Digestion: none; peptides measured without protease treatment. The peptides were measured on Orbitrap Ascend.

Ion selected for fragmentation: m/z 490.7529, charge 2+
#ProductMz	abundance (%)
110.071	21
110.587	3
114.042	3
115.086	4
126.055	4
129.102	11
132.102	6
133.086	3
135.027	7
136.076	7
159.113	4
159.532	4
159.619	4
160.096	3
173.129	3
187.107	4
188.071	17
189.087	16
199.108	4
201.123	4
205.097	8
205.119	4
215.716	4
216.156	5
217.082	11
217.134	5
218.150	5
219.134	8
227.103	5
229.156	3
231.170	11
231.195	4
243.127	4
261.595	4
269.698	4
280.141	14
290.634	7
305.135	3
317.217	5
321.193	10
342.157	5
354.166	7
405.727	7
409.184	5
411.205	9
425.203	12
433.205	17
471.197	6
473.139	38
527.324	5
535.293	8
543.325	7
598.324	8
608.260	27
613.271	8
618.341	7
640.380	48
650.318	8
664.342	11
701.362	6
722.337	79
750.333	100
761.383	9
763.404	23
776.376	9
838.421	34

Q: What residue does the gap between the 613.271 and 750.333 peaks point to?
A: gap=137.062; residue=histidine (H); residue mass=137.059

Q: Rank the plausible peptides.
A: AAHEFGHVL
Confidence in the match: confident

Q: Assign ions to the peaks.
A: 110.071: imm H | 115.086: a2 | 132.102: y1 | 205.097: b4²⁺ | 231.170: y2 | 280.141: b3 | 342.157: FGH internal | 409.184: b4 | 425.203: b8²⁺ | 471.197: HEFG internal | 613.271: b6 | 701.362: y6 | 722.337: a7 | 750.333: b7 | 838.421: y7

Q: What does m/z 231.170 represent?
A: m/z 231.170 represents y2, namely the last 2 residues (VL), charge 1+.

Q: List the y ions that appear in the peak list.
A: y1, y2, y6 and y7.

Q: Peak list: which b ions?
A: b3, b4, b6, b7 and b8.

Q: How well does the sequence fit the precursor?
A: Expected m/z 490.7511; deviation +3.8 ppm.